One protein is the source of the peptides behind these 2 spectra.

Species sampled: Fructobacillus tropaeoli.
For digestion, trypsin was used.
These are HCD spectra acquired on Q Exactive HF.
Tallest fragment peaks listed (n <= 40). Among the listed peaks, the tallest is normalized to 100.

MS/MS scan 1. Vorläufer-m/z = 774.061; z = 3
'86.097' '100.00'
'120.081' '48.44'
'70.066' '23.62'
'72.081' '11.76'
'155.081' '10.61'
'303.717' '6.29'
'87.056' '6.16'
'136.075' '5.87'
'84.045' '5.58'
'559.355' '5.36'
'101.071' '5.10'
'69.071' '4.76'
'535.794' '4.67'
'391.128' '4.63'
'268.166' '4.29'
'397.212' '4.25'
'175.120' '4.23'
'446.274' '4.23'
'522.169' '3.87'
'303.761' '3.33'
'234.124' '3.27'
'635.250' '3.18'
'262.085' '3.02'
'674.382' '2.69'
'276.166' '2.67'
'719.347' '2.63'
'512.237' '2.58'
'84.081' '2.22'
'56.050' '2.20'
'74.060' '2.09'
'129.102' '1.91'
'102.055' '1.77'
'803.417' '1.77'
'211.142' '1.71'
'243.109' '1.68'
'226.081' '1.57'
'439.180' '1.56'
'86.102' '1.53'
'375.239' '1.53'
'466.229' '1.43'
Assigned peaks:
| m/z | ion |
|---|---|
| 175.12 | y1 +R |
| 276.17 | y2 +T |
| 446.27 | y4 +AV |
| 559.36 | y5 +L |
| 674.38 | y6 +D |
| 803.42 | y7 +E |
| 535.79 | y10^2 +PGL |
| 262.09 | b2 +M(ox)N |
| 391.13 | b3 +E |
| 522.17 | b4 +M |
| 635.25 | b5 +L |
| 155.08 | internal-PG |
| 211.14 | internal-LP |
| 243.11 | internal-QN |
| 268.17 | internal-LPG |
| 512.24 | internal-PGLED |
| 70.07 | imm. P |
| 72.08 | imm. V |
| 74.06 | imm. T |
| 84.05 | imm. E-H2O |
| 86.10 | imm. L/I |
| 87.06 | imm. N |
| 101.07 | imm. Q |
| 102.06 | imm. E |
| 120.08 | imm. F |
Candidate: M(ox)NEMLQNFILPGLEDLAVTR
Conf.: 99%
Other possibilities: none

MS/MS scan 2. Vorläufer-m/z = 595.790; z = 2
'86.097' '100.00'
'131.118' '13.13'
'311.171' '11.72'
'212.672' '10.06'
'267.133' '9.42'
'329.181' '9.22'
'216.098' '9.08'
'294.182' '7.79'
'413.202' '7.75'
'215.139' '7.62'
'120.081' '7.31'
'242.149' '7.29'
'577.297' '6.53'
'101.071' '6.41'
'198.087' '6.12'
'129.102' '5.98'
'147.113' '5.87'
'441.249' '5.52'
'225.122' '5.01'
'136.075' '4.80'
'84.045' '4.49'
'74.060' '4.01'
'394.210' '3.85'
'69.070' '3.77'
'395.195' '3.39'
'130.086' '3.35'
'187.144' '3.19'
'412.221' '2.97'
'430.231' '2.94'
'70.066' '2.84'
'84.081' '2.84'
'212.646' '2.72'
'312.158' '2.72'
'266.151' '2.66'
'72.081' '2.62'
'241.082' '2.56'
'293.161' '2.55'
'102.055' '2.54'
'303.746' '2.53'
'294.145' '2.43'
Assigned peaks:
| m/z | ion |
|---|---|
| 147.11 | y1 +K |
| 294.18 | y2 +F |
| 441.25 | y3 +F |
| 242.15 | b2 +IQ |
| 129.10 | y1-H2O |
| 130.09 | y1-NH3 |
| 294.15 | y4-NH3^2 |
| 225.12 | b2-NH3 |
| 84.05 | imm. E-H2O |
| 84.08 | imm. K-NH3 |
| 86.10 | imm. L/I |
| 101.07 | imm. Q |
| 102.06 | imm. E |
| 120.08 | imm. F |
| 136.08 | imm. Y |
Candidate: IQEESYFFK
Conf.: 98%
Other possibilities: none

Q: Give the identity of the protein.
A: Methionine--tRNA ligase (metG, A0A3F3HG39).

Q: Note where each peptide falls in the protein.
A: IQEESYFFK (166-174), MNEMLQNFILPGLEDLAVTR (199-218).

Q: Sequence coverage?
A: 29 of 680 residues covered (4%).